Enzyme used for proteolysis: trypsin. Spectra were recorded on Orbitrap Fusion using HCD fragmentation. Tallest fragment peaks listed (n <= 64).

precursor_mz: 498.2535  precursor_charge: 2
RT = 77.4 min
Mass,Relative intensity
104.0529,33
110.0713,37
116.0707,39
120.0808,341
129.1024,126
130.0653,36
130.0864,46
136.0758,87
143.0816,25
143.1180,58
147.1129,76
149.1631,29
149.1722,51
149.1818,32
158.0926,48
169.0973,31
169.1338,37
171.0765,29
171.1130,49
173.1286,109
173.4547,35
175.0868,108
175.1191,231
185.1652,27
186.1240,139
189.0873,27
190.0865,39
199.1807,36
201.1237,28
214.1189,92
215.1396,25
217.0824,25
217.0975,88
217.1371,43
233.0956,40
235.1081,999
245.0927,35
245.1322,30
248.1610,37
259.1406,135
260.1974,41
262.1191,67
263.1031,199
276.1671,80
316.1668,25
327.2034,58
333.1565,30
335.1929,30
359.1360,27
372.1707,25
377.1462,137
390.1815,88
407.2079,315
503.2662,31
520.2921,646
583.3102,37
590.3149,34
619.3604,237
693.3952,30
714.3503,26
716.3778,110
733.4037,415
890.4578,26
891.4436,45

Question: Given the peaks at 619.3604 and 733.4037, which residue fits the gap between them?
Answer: Delta = 114.0433; match: asparagine (N) (residue mass 114.0429).

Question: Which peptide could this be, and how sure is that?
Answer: DFNVIMTR
How sure: confident, 99%

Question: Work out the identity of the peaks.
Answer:
104.05	imm(M)
120.08	imm(F)
158.09	y(1)-NH3
175.12	y(1)
186.12	internal NV-CO
214.12	internal NV
217.14	internal IM-CO
233.10	internal MT
235.11	a(2)
245.09	b(2)-H2O
245.13	internal IM
259.14	y(2)-NH3
262.12	internal FN
263.10	b(2)
276.17	y(2)
327.20	internal NVI
359.14	b(3)-H2O
377.15	b(3)
390.18	y(3)-NH3
407.21	y(3)
503.27	y(4)-NH3
520.29	y(4)
619.36	y(5)
716.38	y(6)-NH3
733.40	y(6)

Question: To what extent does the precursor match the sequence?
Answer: The error is +1.9 ppm relative to the theoretical m/z of 498.2526.

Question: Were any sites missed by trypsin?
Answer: No site was missed.

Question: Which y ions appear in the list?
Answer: y1, y2, y3, y4, y5 and y6.